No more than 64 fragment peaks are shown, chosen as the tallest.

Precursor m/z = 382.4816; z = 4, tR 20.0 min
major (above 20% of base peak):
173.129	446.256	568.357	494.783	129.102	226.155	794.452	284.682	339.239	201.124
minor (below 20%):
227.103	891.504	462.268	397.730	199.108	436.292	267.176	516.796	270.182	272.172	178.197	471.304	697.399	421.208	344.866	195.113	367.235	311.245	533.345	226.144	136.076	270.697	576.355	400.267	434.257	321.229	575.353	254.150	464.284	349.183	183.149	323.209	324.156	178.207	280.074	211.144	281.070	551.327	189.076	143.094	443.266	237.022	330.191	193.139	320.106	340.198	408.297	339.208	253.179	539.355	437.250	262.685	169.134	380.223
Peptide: TVPKIPPPEPAKPR
Confidence in the match: 0.99
Runners-up: none
Chemical formula: C71H119N19O18
Calculated monoisotopic mass: 1525.8980 Da
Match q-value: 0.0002
From protein: SHSP domain-containing protein (LOC112274557, A9RTI7)
Location: 125-138
Protein's organism: Physcomitrium patens
Neutral mass: 1525.897 Da
Peak labels: 173.13 a2, 183.15 internal IP-CO, 195.11 internal PP, 199.11 internal PE-CO, 201.12 b2, 211.14 internal IP, 226.16 internal PK, 227.10 internal PE, 270.18 b5²⁺, 272.17 y2, 284.68 y5²⁺, 324.16 internal PPE, 330.19 y9³⁺, 339.24 internal PKI, 340.20 y6-H2O²⁺, 367.24 b7²⁺, 397.73 y7²⁺, 400.27 y3, 421.21 internal PPPE, 436.29 internal PKIP, 437.25 y8-H2O²⁺, 446.26 y8²⁺, 471.30 y4, 494.78 y9²⁺, 533.35 internal PKIPP, 539.36 b5, 551.33 y10²⁺, 568.36 y5, 697.40 y6, 794.45 y7, 891.50 y8

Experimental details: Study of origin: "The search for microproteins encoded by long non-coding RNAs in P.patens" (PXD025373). Sample organism: Physcomitrium patens. Recorded for this sample: material: gametophore; extract: endogenous peptides. These peptides were analyzed without prior protease digestion. Spectra from Q Exactive HF, fragmentation method HCD.